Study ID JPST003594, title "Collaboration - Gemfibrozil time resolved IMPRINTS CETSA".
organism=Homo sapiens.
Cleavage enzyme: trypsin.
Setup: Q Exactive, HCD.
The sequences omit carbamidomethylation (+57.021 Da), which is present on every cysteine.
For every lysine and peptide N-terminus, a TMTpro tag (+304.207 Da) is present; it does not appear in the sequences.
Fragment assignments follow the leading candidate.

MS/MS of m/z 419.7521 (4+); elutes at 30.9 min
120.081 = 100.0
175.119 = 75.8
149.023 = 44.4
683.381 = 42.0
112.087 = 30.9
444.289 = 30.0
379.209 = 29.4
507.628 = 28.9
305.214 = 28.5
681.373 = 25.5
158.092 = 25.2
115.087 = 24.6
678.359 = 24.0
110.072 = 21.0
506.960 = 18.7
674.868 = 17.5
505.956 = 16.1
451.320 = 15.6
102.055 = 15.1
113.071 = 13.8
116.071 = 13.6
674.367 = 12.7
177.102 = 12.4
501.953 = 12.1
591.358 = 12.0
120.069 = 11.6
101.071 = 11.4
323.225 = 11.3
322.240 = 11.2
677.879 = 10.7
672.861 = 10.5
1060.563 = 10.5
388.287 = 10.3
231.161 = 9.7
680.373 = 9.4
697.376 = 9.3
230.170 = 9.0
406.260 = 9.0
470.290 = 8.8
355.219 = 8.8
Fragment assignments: 175.119 -> y(1) | 379.209 -> y(3) | 406.260 -> y(4)^2 | 470.290 -> y(5)^2 | 231.161 -> b(1)^2 | 158.092 -> y(1)-NH3 | 591.358 -> b(2)-NH3 | 101.071 -> Q immonium | 102.055 -> E immonium | 112.087 -> R-NH3 immonium | 120.081 -> F immonium | 305.214 -> intact tag
ID: RFEQKGFR
How sure: 0.99
Next best: none
Modifications: only the fixed ones
Elemental formula: C64[13C]14H124N18[15N]4O18
Matched intensity: 42%
Cleavages seen: 5 of 7
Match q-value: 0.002
Observed mass: 1674.979 Da